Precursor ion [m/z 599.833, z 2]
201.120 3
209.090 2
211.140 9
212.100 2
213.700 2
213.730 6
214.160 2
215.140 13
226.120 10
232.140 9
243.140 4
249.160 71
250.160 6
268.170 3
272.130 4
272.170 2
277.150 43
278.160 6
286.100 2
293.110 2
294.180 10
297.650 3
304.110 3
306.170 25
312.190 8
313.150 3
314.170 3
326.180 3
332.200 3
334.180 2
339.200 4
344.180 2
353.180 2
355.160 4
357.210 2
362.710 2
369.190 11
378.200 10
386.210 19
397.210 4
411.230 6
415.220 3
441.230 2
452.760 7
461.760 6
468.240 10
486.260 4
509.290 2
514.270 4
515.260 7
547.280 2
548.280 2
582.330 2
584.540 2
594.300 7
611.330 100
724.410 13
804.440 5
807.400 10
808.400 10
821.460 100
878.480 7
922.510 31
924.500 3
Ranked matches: {"YLTPLPQPNR": 0.99}
PTMs: none | Calculated mass: 1197.6506 Da | Intensity explained: 77% | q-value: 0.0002 | Taxon: Rattus norvegicus | Observed mass: 1197.651 Da | Peptide ends: one end was not made by the enzyme | Order not shown by the fragments: Y1-L2, P8-R10
Annotation:
ion	m/z
y7	821.460
y5	611.330
a2	249.160
b2	277.150
y8	922.510
y5^2	306.170
y3	386.210
internal-LT	215.140
y6	724.410
y3-NH3	369.190
internal-LTP-H2O	294.180
b3	378.200
internal-PQ	226.120
internal-LTP	312.190
y8-H2O^2	452.760
y5-NH3	594.300
y8^2	461.760
y7^2	411.230
y7-NH3	804.440
y4	514.270
y2-NH3	272.130
internal-LPQ	339.200
y5-NH3^2	297.650
y6^2	362.710
y9-H2O^2	509.290

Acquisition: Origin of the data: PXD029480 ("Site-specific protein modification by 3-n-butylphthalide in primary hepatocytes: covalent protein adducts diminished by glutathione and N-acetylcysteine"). Biological source: Rattus norvegicus. The digesting enzyme was trypsin. Recorded on Q Exactive HF-X.